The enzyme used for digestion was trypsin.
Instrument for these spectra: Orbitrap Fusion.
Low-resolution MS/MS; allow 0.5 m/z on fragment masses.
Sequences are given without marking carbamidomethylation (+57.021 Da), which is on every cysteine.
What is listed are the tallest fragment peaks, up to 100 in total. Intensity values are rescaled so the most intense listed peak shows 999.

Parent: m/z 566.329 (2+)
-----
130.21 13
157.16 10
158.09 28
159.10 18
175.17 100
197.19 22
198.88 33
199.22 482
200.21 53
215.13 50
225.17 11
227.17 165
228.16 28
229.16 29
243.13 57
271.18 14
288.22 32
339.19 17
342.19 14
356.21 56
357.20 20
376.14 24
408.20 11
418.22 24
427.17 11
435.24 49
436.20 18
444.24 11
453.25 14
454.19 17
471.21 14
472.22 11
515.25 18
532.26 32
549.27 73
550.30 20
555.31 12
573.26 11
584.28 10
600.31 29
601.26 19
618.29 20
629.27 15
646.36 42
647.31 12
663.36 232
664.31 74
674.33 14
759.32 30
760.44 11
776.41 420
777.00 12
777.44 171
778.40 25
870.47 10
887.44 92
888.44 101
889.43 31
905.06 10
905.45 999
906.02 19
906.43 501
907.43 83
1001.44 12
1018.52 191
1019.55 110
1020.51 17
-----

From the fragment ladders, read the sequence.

The precursor at m/z 566.329 with charge 2+ has a neutral mass of 1130.643 Da.

From a start of water plus a proton (19.018), the y ions read from the C-terminal end:
y1 175.17: +156.15 = R
y2 288.22: +113.05 = L/I
y3 435.24: +147.02 = F
y4 549.27: +114.03 = N
y5 663.36: +114.09 = N
y6 776.41: +113.05 = L/I
y7 905.45: +129.04 = E
y8 1018.52: +113.07 = L/I
The gap from the last y ion to the whole peptide (MH+) is 113.13, which corresponds to L/I

The b series goes from the N-terminus, and its starting value is a proton (1.007):
b2 227.17: +226.16 = a gap that may be E + P, or L/I + L/I (this step gives no order)
b3 356.21: +129.04 = E

The matching sequence is IIELNNFLR, which has a calculated mass of 1130.645 Da. These steps cannot tell L from I.

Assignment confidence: 99%
Peak assignments: 158.09 y1-17 | 175.17 y1 | 199.22 a2 | 227.17 b2 | 288.22 y2 | 356.21 b3 | 418.22 y3-17 | 435.24 y3 | 436.20 y3 M+1 | 532.26 y4-17 | 549.27 y4 | 550.30 y4 M+1 | 646.36 y5-17 | 647.31 y5-17 M+1 | 663.36 y5 | 664.31 y5 M+1 | 759.32 y6-17 | 760.44 y6-17 M+1 | 776.41 y6 | 887.44 y7-18 | 888.44 y7-17 | 889.43 y7-17 M+1 | 905.45 y7 | 1018.52 y8 | 1019.55 y8 M+1